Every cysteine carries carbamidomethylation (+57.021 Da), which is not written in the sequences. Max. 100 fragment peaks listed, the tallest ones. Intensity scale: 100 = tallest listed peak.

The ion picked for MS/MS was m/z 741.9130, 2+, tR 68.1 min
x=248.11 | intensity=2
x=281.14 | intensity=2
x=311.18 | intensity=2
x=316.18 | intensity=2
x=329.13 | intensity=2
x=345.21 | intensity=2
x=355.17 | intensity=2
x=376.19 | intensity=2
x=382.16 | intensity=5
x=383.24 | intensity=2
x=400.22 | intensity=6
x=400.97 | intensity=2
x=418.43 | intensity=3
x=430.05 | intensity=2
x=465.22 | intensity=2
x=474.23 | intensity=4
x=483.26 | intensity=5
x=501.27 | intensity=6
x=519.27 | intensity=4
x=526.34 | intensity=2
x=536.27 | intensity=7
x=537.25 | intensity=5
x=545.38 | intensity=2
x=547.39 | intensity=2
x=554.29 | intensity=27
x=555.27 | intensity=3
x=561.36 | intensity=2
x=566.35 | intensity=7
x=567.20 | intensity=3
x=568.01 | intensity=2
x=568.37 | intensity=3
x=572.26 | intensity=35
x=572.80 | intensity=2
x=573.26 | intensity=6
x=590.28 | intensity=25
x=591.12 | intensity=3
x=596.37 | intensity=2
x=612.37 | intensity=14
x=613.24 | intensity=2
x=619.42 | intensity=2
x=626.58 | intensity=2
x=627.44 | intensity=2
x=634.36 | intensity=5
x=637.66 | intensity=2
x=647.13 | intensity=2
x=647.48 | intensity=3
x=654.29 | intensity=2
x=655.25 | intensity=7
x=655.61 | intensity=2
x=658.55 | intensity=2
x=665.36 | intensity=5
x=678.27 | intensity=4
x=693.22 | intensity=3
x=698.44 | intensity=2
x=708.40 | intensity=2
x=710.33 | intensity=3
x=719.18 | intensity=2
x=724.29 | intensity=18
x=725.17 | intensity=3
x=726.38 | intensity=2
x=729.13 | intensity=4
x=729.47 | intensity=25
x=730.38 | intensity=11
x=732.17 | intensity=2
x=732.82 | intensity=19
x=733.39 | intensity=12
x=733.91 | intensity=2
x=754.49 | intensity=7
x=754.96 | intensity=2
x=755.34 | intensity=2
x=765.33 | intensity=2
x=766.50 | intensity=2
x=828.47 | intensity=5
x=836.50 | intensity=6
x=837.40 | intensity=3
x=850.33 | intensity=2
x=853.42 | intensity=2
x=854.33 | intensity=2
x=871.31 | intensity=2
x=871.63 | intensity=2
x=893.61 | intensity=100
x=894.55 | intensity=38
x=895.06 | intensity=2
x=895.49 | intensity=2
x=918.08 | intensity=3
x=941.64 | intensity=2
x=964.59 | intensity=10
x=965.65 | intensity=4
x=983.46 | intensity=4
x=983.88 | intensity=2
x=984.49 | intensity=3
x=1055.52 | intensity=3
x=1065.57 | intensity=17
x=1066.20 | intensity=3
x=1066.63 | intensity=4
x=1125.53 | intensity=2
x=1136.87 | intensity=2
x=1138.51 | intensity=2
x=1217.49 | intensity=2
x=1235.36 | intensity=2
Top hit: SASTATAPALPAVVAR
How sure: 99%
Lower-ranked matches: none
Modifications: none; Formula: C64H111N19O21; Theoretical neutral mass: 1481.8202 Da; Mass error: -5.9 ppm; Backbone bonds with an ion: 5 of 15; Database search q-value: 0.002; Precursor neutral mass: 1481.811 Da; Peptide ends: one end was not made by the enzyme; Order not fixed by the main ion series: A2-A5, P8-L10, P11-R16
Peak annotations:
- 612.37: y6
- 893.61: y9
- 964.59: y10
- 1065.57: y11
- 698.44: y15(2+)
- 519.27: b6
- 590.28: b7
- 871.31: b10
- 400.22: b5-H2O
- 501.27: b6-H2O
- 572.26: b7-H2O
- 732.82: precursor-H2O(2+)
- 591.12: b7+i
- 613.24: y6+i
- 894.55: y9+i
- 965.65: y10+i

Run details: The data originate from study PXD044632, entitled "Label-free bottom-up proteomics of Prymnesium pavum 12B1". The sample originates from Prymnesium parvum. Sample details: strain: 12B1; material: lyophilized cell pellet; extract: tryptic peptides (urea/SDS lysate). Proteins were cut into peptides with trypsin. Instrument = Orbitrap Fusion; fragmentation = CID. Fragment m/z values are accurate only to about 0.5.